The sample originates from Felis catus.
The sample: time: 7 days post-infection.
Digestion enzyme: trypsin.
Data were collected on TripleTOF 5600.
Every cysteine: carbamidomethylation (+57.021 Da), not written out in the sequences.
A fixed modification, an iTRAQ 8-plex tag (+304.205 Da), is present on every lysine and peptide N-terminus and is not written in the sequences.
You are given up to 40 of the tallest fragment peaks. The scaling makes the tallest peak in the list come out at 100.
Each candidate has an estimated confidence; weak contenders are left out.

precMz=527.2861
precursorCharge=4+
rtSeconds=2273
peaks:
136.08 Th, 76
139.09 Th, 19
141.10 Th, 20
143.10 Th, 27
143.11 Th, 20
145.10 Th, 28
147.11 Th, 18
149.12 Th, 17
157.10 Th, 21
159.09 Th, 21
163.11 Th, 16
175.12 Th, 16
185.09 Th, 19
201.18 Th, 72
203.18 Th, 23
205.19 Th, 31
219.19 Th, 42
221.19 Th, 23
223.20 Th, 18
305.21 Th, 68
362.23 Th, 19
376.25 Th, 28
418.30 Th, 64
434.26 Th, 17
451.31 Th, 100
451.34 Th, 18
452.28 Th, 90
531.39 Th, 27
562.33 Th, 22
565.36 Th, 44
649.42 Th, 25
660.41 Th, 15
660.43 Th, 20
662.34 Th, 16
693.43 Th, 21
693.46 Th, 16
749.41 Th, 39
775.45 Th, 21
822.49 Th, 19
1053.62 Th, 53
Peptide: FLQEIYNSNNQK - 90%
Molecular formula: C80[13C]14H148N24[15N]2O28 | Error: -10.1 ppm | Cleavages seen: 4 of 11 | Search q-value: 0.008 | Protein's organism: Felis catus | Precursor neutral mass: 2105.115 Da
Peaks accounted for:
  136.08 immonium Y
  305.21 tag ion
  451.31 y(1)
  452.28 b(1)
  565.36 b(2)
  693.43 b(3)